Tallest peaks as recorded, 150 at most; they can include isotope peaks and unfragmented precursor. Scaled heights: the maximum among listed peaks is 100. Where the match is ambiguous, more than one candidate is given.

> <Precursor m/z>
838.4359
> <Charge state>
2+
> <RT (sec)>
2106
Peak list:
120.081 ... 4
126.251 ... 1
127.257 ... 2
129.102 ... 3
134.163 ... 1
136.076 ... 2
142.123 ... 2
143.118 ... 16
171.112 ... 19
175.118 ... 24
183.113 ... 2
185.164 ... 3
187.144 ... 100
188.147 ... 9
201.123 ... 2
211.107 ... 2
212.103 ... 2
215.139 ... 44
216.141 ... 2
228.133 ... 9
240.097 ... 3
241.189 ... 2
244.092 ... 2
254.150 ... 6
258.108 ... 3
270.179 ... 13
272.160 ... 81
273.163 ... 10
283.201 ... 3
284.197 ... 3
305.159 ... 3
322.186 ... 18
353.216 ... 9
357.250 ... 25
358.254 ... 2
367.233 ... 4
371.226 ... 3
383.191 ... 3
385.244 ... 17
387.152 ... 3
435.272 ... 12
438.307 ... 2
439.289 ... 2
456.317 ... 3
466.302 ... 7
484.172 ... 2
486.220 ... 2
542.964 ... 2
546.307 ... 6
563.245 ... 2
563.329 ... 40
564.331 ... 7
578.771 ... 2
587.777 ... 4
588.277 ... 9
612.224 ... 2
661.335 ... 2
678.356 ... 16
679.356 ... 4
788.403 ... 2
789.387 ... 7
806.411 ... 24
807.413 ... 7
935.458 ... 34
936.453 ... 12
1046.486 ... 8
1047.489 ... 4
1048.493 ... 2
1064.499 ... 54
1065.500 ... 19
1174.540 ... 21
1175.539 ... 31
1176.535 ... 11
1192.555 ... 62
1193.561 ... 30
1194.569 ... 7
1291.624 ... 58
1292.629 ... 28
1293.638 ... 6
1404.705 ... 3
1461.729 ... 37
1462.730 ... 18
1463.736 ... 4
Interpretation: TIGLVQEEQDQIFR
Confidence in the match: 0.99
Modifications: none | Formula: C73H118N20O25 | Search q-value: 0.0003 | Source protein: Myosin-3 (MYO3, P36006) | Species: Saccharomyces cerevisiae | Residues whose order the peaks leave open: T1-I2
What each peak is: 187.144 -> a2, 272.160 -> b3, 1192.555 -> y9, 1291.624 -> y10, 1064.499 -> y8, 215.139 -> b2, 563.329 -> y4, 1461.729 -> y12, 935.458 -> y7, 1175.539 -> y9-17, 1193.561 -> y9 iso1, 1292.629 -> y10 iso1, 357.250 -> a4, 806.411 -> y6, 175.118 -> y1, 1174.540 -> y9-18, 171.112 -> internal IG, 1065.500 -> y8 iso1, 1462.730 -> y12 iso1, 322.186 -> y2, 385.244 -> b4, 678.356 -> y5, 143.118 -> internal IG-28, 270.179 -> internal GLV, 435.272 -> y3, 1176.535 -> y9-17 iso1, 273.163 -> b3 iso1, 188.147 -> a2 iso1, 228.133 -> internal VQ, 1046.486 -> y8-18, 1194.569 -> y9 iso2, 807.413 -> y6 iso1, 789.387 -> y6-17, 564.331 -> y4 iso1, 466.302 -> b5-18, 1293.638 -> y10 iso2, 546.307 -> y4-17, 254.150 -> b3-18, 120.081 -> immonium F, 367.233 -> b4-18, 587.777 -> y9-18^2, 1463.736 -> y12 iso2, 679.356 -> y5 iso1, 1047.489 -> y8-18 iso1, 1404.705 -> y11, 305.159 -> y2-17, 258.108 -> internal QE, 240.097 -> internal QE-18, 387.152 -> internal QEE, 284.197 -> internal IGL, 244.092 -> internal QD, 661.335 -> y5-17, 486.220 -> internal VQEE, 216.141 -> b2 iso1, 1048.493 -> y8-18 iso2, 788.403 -> y6-18, 358.254 -> a4 iso1

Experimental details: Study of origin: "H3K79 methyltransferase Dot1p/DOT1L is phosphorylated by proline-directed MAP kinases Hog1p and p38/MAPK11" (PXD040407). In terms of species, the sample is from Saccharomyces cerevisiae. The study maps sites on the H3K79 methyltransferase Dot1p that are phosphorylated by the MAP kinase Hog1p, using in vitro kinase assays with dead-kinase controls (Hog1p-K52R, Hog1p-D144A) to rule out co-purified kinases. This entry holds one run: Dot1p purified from a yeast hog1 slt2 double-knockout strain. The sample: material: purified Dot1p protein (gel band). Proteins were cut into peptides with trypsin. The spectra were recorded on Q Exactive HF.